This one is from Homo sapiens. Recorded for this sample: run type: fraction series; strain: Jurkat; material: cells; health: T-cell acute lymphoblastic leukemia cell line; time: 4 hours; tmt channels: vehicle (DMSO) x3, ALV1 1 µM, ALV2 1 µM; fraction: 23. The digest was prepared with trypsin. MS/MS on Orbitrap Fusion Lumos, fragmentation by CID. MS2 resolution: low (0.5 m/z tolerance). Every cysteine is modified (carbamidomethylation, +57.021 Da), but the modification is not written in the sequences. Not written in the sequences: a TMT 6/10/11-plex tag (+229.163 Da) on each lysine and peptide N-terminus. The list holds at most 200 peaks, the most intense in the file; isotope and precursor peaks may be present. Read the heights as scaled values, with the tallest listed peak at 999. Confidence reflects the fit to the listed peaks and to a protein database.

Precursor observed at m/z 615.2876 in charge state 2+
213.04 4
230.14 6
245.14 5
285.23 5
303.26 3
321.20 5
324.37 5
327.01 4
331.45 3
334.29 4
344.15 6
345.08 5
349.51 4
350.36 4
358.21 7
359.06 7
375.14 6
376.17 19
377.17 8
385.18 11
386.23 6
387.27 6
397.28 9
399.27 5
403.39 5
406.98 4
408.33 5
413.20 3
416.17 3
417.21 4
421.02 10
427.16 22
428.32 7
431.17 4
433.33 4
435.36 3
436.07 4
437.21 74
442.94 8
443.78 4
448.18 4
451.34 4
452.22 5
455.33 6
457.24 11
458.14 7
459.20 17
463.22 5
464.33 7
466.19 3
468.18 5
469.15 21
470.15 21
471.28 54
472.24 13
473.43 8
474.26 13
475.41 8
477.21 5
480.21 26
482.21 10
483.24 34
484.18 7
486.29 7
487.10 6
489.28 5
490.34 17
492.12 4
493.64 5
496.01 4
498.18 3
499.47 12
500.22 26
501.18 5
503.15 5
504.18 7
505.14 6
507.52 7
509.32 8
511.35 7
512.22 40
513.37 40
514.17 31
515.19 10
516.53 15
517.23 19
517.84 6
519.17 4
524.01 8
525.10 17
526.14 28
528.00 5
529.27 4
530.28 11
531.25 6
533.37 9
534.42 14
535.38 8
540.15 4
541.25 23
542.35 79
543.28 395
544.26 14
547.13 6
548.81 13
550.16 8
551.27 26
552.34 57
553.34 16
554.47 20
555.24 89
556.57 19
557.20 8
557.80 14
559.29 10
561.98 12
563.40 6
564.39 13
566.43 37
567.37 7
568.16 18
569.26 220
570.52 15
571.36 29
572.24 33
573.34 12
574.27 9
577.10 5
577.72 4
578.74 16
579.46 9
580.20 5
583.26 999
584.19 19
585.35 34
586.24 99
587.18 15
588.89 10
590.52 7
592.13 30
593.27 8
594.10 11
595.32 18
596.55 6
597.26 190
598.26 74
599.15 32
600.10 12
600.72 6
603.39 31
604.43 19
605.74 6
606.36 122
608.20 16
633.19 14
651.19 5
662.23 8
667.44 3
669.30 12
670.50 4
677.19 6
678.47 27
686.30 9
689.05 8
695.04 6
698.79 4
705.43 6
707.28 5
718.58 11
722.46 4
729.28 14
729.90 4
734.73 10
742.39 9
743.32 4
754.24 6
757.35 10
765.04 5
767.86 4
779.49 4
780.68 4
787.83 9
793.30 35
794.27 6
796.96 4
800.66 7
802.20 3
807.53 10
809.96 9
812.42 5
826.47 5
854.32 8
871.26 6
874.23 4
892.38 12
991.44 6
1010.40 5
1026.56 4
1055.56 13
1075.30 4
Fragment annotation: y3 +VYR at 437.21 | y4 +D at 552.34 | b4 at 678.47 | b5 +D at 793.30 | prec-H2O++ at 606.36 | y4 13C at 553.34 | b5 13C at 794.27
Ranked matches:
1) EGM[Oxidation]DDVYR (prob. 90%)
PTMs: oxidation on M3
Molecular formula: C48[13C]4H81N12[15N]O19S
Calculated monoisotopic mass: 1228.5597 Da
Precursor error: +0.8 ppm
Matched intensity: 8%
From protein: Zinc finger protein 507 (ZNF507, Q8TCN5)
Precursor neutral mass: 1228.561 Da
Residues whose order the peaks leave open: E1-D4, V6-R8